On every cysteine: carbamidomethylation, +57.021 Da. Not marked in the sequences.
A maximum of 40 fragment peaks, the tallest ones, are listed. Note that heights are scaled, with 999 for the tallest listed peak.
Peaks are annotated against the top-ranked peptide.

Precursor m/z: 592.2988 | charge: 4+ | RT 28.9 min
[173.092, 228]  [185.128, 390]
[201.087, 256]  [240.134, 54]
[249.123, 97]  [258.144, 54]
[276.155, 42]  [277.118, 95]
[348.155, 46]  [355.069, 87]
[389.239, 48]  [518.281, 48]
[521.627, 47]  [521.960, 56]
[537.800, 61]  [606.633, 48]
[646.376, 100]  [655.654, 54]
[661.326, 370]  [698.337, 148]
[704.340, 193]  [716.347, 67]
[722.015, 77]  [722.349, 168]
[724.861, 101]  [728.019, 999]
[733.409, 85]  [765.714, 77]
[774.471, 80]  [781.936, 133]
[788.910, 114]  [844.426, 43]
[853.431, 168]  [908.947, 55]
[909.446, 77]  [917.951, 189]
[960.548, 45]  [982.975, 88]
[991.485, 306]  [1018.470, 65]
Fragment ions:
- y2, 276.155
- y3, 389.239
- y4, 518.281
- y5, 646.376
- y6, 774.471
- y7, 960.548
- y8²⁺, 537.800
- y11²⁺, 724.861
- y12²⁺, 788.910
- y13²⁺, 853.431
- y14²⁺, 917.951
- y15²⁺, 991.485
- y16³⁺, 704.340
- y17³⁺, 728.019
- y18³⁺, 765.714
- b2, 185.128
- y2-H2O, 258.144
- y11-NH3²⁺, 716.347
- y13-H2O²⁺, 844.426
- y14-H2O²⁺, 908.947
- y14-NH3²⁺, 909.446
- y15-NH3²⁺, 982.975
- internal AE-CO, 173.092
- internal AE, 201.087
- internal EF-CO, 249.123
- internal EF, 277.118
- internal AEF, 348.155
Candidate sequences: {"ALAEFEEKMNENWKKELEK": "firm"}
Elemental formula: C105H164N26O34S; Mass error: +1.6 ppm; Share of listed intensity explained: 75%; Bond coverage: 15 of 18; Stretches of unproven order: M9-E11, E18-K19

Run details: The sample comes from Homo sapiens. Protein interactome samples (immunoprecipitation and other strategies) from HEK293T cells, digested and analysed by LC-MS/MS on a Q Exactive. The sample: strain: HEK293T; material: cells. Proteolysis: trypsin. Fragmentation method: HCD.